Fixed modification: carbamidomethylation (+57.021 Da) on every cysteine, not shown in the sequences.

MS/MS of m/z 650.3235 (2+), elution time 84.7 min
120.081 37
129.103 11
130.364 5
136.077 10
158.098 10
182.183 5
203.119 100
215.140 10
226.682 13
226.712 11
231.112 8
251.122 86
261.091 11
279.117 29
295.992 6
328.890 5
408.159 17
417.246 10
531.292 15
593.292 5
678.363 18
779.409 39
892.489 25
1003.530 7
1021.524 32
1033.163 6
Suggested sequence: FMELTFNQAAK (prob. 0.99)
Calculated mass: 1298.6329 Da
Matched intensity: 65%
Protein match: DnaJ homolog subfamily A member 3, mitochondrial (DNAJA3, Q96EY1)
Residues: 212-222
Measured neutral mass: 1298.632 Da
Cleavage: one end was not made by the enzyme
Stretches of unproven order: F1-M2, Q8-K11
What each peak is:
y4 417.246
y5 531.292
y6 678.363
y7 779.409
y8 892.489
y9 1021.524
b2 279.117
b3 408.159
y1-H2O 129.103
y9-H2O 1003.530
a2 251.122
internal LT 215.140
internal ME 261.091
F immonium 120.081

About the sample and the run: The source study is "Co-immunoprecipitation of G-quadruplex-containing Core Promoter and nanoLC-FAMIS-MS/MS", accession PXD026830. Sample from Homo sapiens. The study asks how G-quadruplex structures in core promoter DNA influence transcription by identifying nuclear proteins that bind a biotin-labeled G4-forming core promoter DNA. Pull-downs with HEK293T nuclear extract were done with or without the G4-stabilizing ligand TMPyP4 (20 µM). The digesting enzyme was trypsin. Acquisition details: instrument Orbitrap Exploris 480, fragmentation HCD.